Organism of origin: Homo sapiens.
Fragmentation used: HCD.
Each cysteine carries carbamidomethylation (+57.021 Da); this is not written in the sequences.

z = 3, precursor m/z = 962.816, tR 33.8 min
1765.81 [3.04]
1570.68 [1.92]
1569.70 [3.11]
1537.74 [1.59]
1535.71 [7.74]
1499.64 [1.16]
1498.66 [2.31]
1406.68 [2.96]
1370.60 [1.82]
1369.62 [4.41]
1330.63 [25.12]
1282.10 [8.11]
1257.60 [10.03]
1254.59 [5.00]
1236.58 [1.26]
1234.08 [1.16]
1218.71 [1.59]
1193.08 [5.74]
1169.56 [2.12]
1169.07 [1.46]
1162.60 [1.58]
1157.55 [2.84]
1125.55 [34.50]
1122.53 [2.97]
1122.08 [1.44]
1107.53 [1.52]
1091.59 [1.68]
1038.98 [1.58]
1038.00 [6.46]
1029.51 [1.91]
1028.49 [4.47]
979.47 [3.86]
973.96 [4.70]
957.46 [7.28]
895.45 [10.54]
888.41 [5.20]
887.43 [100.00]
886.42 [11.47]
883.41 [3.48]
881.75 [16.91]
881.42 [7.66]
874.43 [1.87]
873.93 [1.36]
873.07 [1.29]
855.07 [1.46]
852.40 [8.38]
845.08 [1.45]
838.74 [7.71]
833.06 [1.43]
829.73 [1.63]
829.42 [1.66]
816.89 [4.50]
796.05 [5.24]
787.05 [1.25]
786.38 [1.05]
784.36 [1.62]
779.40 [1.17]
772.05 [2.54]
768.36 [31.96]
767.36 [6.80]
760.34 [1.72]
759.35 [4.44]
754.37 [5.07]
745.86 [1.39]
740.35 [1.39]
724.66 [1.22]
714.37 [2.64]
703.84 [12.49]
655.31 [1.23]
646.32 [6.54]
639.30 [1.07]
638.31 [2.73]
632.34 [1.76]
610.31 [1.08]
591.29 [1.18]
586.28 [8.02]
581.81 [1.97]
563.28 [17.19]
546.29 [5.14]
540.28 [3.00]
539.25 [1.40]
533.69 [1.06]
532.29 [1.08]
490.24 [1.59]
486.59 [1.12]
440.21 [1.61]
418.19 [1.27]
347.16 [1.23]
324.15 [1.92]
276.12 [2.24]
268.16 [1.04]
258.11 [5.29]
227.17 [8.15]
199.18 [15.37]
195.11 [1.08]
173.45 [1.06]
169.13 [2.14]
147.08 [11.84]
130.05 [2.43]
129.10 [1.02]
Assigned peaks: y1 at 147.08, y2 at 276.12, y3 at 347.16, y4 at 418.19, y6 at 586.28, y7 at 714.37, y9 at 886.42, y10 at 957.46, y11 at 1028.49, y12 at 1125.55, y12++ at 563.28, y13 at 1254.59, y14 at 1369.62, y15 at 1498.66, y16 at 1569.70, y18 at 1765.81, y18++ at 883.41, y23++ at 1169.07, y25++ at 1282.10, y25+++ at 855.07, y26++ at 1330.63, y26+++ at 887.43, b2 at 227.17, b20++ at 1029.51, y1-NH3 at 130.05, y2-H2O at 258.11, y12-H2O at 1107.53, y13-H2O at 1236.58, a2 at 199.18, int(PPE) at 324.15, int(PAAAE) at 440.21, int(PAAGDK) at 540.28, int(PPESQV) at 638.31
What it could be:
1. LIPPESQVEKPVAEDEPAAGDKPAAAEQ, probability 99%
Molecular formula: C125H200N32O46 | Theoretical neutral mass: 2885.4294 Da | Bond coverage: 19 of 27 | Order not fixed by the main ion series: P4-E5, S6-K10, P11-V12, P23-A24